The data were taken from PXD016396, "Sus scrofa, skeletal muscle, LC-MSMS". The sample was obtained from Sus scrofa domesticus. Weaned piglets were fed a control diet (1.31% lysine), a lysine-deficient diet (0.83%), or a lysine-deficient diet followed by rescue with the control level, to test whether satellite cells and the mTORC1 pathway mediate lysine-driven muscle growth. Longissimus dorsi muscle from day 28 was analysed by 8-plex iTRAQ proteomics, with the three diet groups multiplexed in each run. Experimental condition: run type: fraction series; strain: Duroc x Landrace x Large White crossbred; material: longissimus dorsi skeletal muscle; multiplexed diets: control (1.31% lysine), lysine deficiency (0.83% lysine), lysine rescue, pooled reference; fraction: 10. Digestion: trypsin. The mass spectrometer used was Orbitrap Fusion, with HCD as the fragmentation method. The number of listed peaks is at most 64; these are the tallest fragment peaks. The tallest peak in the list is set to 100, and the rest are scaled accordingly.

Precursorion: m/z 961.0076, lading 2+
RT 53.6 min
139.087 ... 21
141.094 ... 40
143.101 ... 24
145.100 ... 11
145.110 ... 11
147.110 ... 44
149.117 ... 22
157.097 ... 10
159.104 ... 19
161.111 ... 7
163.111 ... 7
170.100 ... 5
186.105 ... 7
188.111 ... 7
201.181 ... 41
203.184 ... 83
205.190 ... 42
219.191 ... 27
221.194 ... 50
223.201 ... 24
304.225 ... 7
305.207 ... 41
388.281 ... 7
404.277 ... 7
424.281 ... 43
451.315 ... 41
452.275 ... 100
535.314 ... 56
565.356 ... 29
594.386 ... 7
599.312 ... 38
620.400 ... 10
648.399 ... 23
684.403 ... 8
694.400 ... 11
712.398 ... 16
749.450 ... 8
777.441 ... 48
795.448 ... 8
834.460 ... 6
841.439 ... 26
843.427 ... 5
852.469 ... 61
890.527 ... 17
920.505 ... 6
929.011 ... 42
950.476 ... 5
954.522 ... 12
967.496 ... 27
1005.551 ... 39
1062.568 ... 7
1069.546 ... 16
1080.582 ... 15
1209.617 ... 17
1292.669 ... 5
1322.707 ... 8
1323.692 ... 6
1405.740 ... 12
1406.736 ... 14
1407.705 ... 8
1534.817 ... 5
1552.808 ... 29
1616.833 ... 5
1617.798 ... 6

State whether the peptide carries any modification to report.
Yes, the peptide is modified: an iTRAQ 8-plex tag on the N-terminus, oxidation on M2 and an iTRAQ 8-plex tag on K11.

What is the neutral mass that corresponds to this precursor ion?
1920.001 Da, where the mass equals 2 times (m/z − 1.00728).

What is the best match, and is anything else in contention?
[iTRAQ8plex]-FM[Oxidation]IELDGTENK[iTRAQ8plex] - 0.99

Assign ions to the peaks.
a1 424.28 | y1 451.32 | b1 452.28 | b2-CH4SO 535.31 | y2 565.36 | b2 599.31 | b3-CH4SO 648.40 | a3 684.40 | y3 694.40 | b3 712.40 | y4-H2O 777.44 | y4 795.45 | y5-H2O 834.46 | b4 841.44 | y5 852.47 | b5-CH4SO 890.53 | precursor-CH4SO^2 929.01 | y6-NH3 950.48 | b5 954.52 | y6 967.50 | b6-CH4SO 1005.55 | y7-H2O 1062.57 | b6 1069.55 | y7 1080.58 | y8 1209.62 | b9-CH4SO 1292.67 | y9 1322.71 | y10-CH4SO 1405.74 | y10-CH4SO+i 1406.74